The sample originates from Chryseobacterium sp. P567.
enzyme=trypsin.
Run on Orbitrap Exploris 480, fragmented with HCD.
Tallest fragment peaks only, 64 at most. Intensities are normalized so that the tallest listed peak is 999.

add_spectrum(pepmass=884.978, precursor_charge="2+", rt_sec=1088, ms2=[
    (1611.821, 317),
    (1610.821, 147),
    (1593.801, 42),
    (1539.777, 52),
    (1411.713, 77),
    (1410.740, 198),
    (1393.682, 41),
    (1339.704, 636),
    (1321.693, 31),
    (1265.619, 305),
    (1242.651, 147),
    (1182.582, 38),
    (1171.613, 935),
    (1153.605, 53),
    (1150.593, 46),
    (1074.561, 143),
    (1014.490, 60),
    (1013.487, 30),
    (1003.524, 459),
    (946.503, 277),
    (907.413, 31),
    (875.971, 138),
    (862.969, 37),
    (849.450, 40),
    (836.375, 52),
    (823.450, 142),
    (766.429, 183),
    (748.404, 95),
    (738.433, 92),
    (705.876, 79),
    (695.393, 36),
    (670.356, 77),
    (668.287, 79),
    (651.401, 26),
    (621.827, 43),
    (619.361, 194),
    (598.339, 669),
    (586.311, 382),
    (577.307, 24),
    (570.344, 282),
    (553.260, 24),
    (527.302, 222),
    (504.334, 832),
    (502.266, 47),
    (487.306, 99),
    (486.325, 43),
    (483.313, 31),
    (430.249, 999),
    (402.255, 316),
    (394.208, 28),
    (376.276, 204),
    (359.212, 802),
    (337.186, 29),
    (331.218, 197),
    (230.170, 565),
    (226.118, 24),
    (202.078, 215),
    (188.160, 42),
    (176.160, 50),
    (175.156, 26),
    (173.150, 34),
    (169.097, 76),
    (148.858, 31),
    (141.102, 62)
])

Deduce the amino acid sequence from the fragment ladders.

Precursor: m/z 884.978; charge: 2+; neutral mass: 1767.941 Da.

y ions in order from the C-terminus, measured from water plus a proton (19.018):
y1 376.276: +357.258 = K(+229.16)
y2 504.334: +128.058 = Q
y3 619.361: +115.027 = D
y4 748.404: +129.043 = E
y5 849.450: +101.046 = T
y6 946.503: +97.053 = P
y7 1003.524: +57.021 = G
y8 1074.561: +71.037 = A
y9 1171.613: +97.052 = P
y10 1242.651: +71.038 = A
y11 1339.704: +97.053 = P
y12 1410.740: +71.036 = A
Intact peptide (MH+) less the final y ion: 358.21 = E with the terminal +229.16

The b-ion series, read from the N-terminus, with a start of 1.007 (one proton):
b1 359.212: +358.205 = E with the terminal +229.16
b2 430.249: +71.037 = A
b3 527.302: +97.053 = P
b4 598.339: +71.037 = A
b5 695.393: +97.054 = P
b6 766.429: +71.036 = A
b7 823.450: +57.021 = G
b(n) 1150.593: +327.143 = an unassigned stretch
b(n) 1265.619: +115.026 = D
b(n) 1393.682: +128.063 = Q
Remainder from the last b ion to MH+ minus water: 357.26 = K(+229.16)

Match: [TMT6plex]-EAPAPAGPTEDQK[TMT6plex], calculated mass 1767.941 Da.

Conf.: confident
Peak identities: 376.276 y1+, 504.334 y2+, 619.361 y3+, 748.404 y4+, 849.450 y5+, 946.503 y6+, 1003.524 y7+, 502.266 y7++, 1074.561 y8+, 1171.613 y9+, 586.311 y9++, 1242.651 y10+, 621.827 y10++, 1339.704 y11+, 670.356 y11++, 1410.740 y12+, 705.876 y12++, 359.212 b1+, 430.249 b2+, 527.302 b3+, 598.339 b4+, 695.393 b5+, 766.429 b6+, 823.450 b7+, 1150.593 b10+, 1265.619 b11+, 1393.682 b12+, 486.325 y2-H2O+, 487.306 y2-NH3+, 1153.605 y9-H2O+, 577.307 y9-H2O++, 1321.693 y11-H2O+, 331.218 a1+, 402.255 a2+, 570.344 a4+, 738.433 a6+, 875.971 parent-H2O++, 141.102 int(AP-CO), 169.097 int(AP), 226.118 int(PAG), 337.186 int(APAP), 394.208 int(PAPAG), 553.260 int(PAGPTE), 230.170 tag ion